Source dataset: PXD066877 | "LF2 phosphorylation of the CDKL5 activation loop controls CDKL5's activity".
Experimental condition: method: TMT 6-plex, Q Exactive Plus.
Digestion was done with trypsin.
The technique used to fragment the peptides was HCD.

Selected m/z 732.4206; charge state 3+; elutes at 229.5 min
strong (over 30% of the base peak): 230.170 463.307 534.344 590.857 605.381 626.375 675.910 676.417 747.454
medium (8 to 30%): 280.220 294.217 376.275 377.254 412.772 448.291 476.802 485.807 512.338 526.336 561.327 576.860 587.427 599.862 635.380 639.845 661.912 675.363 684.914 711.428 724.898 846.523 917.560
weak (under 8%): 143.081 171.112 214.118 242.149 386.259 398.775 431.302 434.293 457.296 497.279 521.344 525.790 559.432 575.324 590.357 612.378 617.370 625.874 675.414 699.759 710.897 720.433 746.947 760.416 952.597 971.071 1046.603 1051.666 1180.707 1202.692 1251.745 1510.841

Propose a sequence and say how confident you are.
- [+229.1629]-K[+229.1629]PS[+79.9663]AAGVEAVAAAASK[+229.1629] | very strong

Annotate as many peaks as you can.
b9-H3PO4++ = 626.375; b8-H3PO4++ = 590.857; y6 = 747.454; y5 = 676.417; y4 = 605.381; y3 = 534.344; y2 = 463.307; b10-H3PO4++ = 675.910; tag ion = 230.170; b1 = 587.427; b6-H3PO4++ = 476.802; b7-H3PO4++ = 526.336; b8++ = 639.845; b11-H3PO4++ = 711.428; b9++ = 675.363; y1 = 376.275; b3-H3PO4++ = 377.254; y7 = 846.523; b1++ = 294.217; b10++ = 724.898; b4-H3PO4++ = 412.772; b5-H3PO4++ = 448.291; y8 = 917.560; b7++ = 575.324; y9 = 1046.603; b11++ = 760.416; b12-H3PO4++ = 746.947; b6++ = 525.790; b5++ = 497.279; a1 = 559.432; int AA = 143.081; b9-H3PO4 = 1251.745; precursor-H3PO4+++ = 699.759; b6-H3PO4 = 952.597; b8-H3PO4 = 1180.707; int AV = 171.112; int AVA = 242.149; int AAA = 214.118; b7-H3PO4 = 1051.666; y15-H3PO4 = 1510.841; y11 = 1202.692

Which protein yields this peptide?
Uncharacterized protein (CHLRE_15g639100v5, A0A2K3CWR1), residues 789 to 804.

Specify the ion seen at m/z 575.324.
What appears at m/z 575.324 is b7++, namely the first 7 residues (KPSAAGV), charge 2+.

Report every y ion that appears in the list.
y1, y2, y3, y4, y5, y6, y7, y8, y9 and y11.